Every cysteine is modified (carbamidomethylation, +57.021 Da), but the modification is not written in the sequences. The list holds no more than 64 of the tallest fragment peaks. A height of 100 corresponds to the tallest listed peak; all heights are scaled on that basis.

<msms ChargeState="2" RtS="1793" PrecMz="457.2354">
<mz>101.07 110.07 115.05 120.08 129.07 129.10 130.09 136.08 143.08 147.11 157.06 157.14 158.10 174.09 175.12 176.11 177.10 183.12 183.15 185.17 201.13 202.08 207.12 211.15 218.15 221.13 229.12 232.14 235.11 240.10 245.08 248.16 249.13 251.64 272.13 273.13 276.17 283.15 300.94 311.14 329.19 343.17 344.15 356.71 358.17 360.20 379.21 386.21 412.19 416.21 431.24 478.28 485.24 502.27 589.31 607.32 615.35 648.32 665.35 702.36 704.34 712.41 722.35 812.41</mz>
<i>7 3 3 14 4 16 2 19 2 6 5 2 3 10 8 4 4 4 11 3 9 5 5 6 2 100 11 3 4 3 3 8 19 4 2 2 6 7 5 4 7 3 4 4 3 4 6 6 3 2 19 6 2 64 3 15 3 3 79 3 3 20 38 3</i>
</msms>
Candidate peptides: {"TFYAAQGR": "99%"}
PTMs: none
Chemical formula: C41H60N12O12
Precursor mass error: +11.9 ppm
Bond coverage: 7 of 7
From protein: Phosphoglycerate kinase (pgk, A0AAW9JT32)
Residues: 229-236
Measured neutral mass: 912.456 Da
Stretches of unproven order: none
What each peak is:
- 101.07: imm(Q)
- 120.08: imm(F)
- 136.08: imm(Y)
- 143.08: int. AA
- 158.10: y1-NH3
- 175.12: y1
- 207.12: int. YA-CO
- 221.13: a2
- 232.14: y2
- 235.11: int. YA
- 249.13: b2
- 343.17: y3-NH3
- 360.20: y3
- 412.19: b3
- 431.24: y4
- 502.27: y5
- 648.32: y6-NH3
- 665.35: y6
- 812.41: y7

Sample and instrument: The sample: material: bacterial cells; medium: meat simulation medium; time: exponential growth phase. Enzyme: trypsin. How were the spectra acquired? On Q Exactive HF-X, using HCD.